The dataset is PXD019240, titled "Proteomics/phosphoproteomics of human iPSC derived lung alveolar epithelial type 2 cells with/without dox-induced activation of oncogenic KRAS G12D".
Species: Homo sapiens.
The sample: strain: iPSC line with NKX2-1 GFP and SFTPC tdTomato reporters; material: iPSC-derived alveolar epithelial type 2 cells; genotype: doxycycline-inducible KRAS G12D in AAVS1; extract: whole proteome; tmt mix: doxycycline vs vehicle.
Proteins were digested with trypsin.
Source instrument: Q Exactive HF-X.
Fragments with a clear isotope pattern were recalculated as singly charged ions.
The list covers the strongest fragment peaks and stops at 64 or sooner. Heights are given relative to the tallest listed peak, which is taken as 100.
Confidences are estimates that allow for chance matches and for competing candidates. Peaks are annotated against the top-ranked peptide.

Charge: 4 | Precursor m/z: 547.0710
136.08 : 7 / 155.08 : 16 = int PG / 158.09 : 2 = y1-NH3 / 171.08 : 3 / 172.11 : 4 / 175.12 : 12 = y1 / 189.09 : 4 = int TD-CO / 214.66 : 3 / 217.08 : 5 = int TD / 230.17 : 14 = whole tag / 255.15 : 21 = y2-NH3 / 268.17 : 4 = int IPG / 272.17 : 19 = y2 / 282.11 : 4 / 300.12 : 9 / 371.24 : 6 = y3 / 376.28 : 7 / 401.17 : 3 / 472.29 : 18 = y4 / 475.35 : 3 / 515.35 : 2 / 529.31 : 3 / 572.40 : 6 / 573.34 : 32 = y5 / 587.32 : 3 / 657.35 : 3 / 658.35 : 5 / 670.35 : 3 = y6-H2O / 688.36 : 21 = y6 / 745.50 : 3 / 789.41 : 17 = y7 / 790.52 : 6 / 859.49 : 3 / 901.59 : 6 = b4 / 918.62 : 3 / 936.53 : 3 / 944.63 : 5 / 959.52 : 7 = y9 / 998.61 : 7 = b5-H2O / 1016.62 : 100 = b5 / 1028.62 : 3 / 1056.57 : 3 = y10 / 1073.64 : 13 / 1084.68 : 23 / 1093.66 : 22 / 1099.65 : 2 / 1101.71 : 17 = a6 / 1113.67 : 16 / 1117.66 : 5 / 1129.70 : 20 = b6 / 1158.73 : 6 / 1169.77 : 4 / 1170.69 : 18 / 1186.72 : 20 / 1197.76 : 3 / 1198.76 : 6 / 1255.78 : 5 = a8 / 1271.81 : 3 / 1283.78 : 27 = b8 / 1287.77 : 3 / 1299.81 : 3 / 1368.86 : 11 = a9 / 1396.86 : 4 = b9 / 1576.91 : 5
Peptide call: K(+229.16)GEK(+229.16)DIPGLTDTTVPR
Certainty: 0.60
Other possibilities: (+229.16)-KGEK(+229.16)DIPGLTDTTVPR [0.35]
The peaks do not settle the modification site.
From protein: Small ribosomal subunit protein eS6 (RPS6, P62753)
Position in protein: 116-131
Taxon: Homo sapiens